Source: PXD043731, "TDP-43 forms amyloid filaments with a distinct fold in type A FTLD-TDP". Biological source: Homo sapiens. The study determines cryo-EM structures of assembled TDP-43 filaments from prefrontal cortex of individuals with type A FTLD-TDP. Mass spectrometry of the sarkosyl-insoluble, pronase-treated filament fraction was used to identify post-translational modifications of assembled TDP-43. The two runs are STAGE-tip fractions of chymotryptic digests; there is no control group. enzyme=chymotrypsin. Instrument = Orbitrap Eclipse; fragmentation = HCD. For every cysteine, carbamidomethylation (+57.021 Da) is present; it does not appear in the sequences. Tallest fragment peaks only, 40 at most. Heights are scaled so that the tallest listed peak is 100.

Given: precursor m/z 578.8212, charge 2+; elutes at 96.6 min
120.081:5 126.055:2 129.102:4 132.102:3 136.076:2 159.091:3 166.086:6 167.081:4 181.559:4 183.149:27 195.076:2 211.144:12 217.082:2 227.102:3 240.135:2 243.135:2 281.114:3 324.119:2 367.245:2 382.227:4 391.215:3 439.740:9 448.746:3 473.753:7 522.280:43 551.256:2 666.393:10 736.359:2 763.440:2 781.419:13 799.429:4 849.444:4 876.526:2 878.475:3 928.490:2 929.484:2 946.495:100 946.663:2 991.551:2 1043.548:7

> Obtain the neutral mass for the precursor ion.
Neutral mass: 1155.628 Da; formula: (m/z − 1.00728) × 2.

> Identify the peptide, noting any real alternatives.
LPPLRALDDF (confidence 95%)

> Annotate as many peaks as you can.
166.086 (y1) | 281.114 (y2) | 736.359 (y6) | 849.444 (y7) | 946.495 (y8) | 473.753 (y8++) | 1043.548 (y9) | 522.280 (y9++) | 211.144 (b2) | 876.526 (b8) | 991.551 (b9) | 928.490 (y8-H2O) | 183.149 (a2) | 367.245 (internal PLR) | 666.393 (internal PLRALD) | 120.081 (imm. F)